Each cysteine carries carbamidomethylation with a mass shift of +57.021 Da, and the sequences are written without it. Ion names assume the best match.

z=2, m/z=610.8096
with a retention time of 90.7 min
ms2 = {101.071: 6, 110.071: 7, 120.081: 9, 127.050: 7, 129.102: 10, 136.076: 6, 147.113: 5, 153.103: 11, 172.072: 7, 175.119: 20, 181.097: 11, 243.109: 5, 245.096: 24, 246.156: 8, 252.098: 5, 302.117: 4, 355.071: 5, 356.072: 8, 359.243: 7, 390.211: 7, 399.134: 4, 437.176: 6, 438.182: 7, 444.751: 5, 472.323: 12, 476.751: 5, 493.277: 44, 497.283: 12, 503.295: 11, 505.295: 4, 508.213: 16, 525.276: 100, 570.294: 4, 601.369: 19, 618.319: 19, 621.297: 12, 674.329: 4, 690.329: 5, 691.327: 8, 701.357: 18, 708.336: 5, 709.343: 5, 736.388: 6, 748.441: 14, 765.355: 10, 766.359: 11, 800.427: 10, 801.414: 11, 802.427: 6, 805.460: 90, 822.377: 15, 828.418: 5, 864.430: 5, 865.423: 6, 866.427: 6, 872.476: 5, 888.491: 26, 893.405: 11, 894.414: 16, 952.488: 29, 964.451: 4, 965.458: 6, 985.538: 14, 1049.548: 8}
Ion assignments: y1 +R at 175.12; y2 +A at 246.16; y3 +I at 359.24; y4 +I at 472.32; y5 +E at 601.37; y6 +F at 748.44; y7 +G at 805.46; y8 +M[Oxidation] at 952.49; y8^2 at 476.75; y9 +P at 1049.55; y9^2 at 525.28; b2 +GN at 172.07; y8-CH4SO at 888.49; y8-CH4SO^2 at 444.75; y9-CH4SO^2 at 493.28; b3-NH3 at 252.10; b4-NH3 at 399.13; internal PM[Oxidation] at 245.10; internal PM[Oxidation]G at 302.12; imm(F) at 120.08
Candidate: GNPM[Oxidation]GFEIIAR (0.99)
Modifications: oxidation on M4 | Formula: C53H85N15O16S | Error: +2.2 ppm | Intensity explained: 54% | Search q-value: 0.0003 | Source protein: Ribosome assembly protein RSM22, mitochondrial (RSM22, P36056) | Protein's organism: Saccharomyces cerevisiae

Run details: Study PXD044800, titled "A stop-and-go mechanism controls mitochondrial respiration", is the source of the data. Organism: Saccharomyces cerevisiae. Sample details: material: mitochondria. Digestion: trypsin. Source instrument: Orbitrap Exploris 480.